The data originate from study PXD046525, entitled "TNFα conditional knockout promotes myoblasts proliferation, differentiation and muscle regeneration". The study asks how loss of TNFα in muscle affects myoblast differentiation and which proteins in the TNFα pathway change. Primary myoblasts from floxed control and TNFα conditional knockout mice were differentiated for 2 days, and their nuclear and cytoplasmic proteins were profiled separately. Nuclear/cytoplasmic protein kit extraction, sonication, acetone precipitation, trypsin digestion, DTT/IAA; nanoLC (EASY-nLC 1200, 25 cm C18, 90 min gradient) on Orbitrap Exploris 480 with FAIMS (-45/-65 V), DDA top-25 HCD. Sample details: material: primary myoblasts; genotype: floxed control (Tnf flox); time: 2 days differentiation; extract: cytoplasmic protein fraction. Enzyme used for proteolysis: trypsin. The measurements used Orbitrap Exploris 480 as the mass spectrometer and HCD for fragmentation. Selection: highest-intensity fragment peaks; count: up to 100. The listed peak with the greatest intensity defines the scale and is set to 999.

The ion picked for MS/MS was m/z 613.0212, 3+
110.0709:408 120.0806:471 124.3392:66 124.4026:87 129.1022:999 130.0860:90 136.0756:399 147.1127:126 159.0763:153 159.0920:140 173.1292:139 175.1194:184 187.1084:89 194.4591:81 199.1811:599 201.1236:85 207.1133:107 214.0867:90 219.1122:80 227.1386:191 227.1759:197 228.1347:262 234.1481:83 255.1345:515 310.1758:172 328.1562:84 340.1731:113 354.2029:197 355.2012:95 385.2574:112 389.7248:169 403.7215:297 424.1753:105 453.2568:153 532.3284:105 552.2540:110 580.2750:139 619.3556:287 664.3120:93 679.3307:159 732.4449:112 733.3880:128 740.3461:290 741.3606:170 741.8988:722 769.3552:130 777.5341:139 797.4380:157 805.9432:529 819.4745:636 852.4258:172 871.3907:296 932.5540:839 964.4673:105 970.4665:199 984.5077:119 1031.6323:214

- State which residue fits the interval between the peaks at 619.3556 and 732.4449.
  The spacing comes out at 113.0893. That corresponds to leucine or isoleucine (L/I), residue mass 113.0841.

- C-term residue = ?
  The residue is arginine (R).

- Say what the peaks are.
  110.0709: immonium H, 120.0806: immonium F, 173.1292: internal LS-CO, 175.1194: y1, 199.1811: a2, 201.1236: internal LS, 227.1759: b2, 385.2574: y3, 403.7215: b7^2+, 453.2568: b8^2+, 532.3284: y4, 619.3556: y5, 732.4449: y6, 733.3880: y13-NH3^2+, 741.8988: y13^2+, 797.4380: y14-NH3^2+, 805.9432: y14^2+, 819.4745: y7, 932.5540: y8, 1031.6323: y9

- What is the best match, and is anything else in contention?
  * IIKPCNHVLSLSFPIR (99%)

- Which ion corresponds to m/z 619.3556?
  m/z 619.3556 = y5; the last 5 residues (SFPIR), charge 1+.

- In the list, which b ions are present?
  b2, b7 and b8.